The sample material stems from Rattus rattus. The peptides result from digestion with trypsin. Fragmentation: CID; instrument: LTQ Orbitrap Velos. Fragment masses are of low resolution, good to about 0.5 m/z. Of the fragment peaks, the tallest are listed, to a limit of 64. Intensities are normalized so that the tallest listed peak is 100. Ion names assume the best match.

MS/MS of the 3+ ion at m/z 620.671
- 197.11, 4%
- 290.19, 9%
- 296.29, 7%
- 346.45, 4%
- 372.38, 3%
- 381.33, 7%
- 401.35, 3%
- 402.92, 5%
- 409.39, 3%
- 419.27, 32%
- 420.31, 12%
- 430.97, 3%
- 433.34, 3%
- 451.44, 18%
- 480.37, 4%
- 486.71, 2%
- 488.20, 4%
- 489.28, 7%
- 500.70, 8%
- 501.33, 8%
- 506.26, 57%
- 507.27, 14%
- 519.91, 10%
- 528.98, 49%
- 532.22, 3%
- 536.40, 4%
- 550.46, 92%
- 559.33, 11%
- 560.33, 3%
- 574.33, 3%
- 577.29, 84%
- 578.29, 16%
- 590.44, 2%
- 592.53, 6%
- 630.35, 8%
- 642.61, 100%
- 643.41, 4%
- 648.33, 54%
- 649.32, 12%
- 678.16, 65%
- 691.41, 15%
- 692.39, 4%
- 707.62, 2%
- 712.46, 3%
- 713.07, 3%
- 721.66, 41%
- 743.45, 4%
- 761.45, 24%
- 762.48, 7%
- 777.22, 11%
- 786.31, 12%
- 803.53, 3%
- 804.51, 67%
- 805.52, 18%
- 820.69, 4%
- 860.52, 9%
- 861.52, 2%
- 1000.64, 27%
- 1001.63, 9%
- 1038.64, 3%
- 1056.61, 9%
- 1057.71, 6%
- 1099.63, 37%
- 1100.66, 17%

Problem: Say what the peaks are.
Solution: 290.19 is y2, 419.27 is y3, 506.26 is y4, 577.29 is y5, 648.33 is y6, 761.45 is y7, 381.33 is y7^2, 860.52 is y8, 430.97 is y8^2, 480.37 is y9^2, 1056.61 is y10, 528.98 is y10^2, 433.34 is b1, 691.41 is b3, 804.51 is b4, 451.44 is b5^2, 1000.64 is b6, 1099.63 is b7, 550.46 is b7^2, 642.61 is b9^2, 678.16 is b10^2, 721.66 is b11^2, 786.31 is b12^2, 488.20 is y4-H2O, 489.28 is y4-NH3, 559.33 is y5-H2O, 630.35 is y6-H2O, 743.45 is y7-H2O, 1038.64 is y10-H2O, 519.91 is y10-H2O^2, 712.46 is b11-H2O^2, 777.22 is b12-H2O^2, 420.31 is y3 M+1, 507.27 is y4 M+1, 578.29 is y5 M+1, 649.32 is y6 M+1, 692.39 is b3 M+1, 762.48 is y7 M+1, 805.52 is b4 M+1, 861.52 is y8 M+1, 1001.63 is b6 M+1, 1057.71 is y10 M+1, 1100.66 is b7 M+1

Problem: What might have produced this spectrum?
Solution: (+304.21)-QEEIPVVIAASEDR (0.99)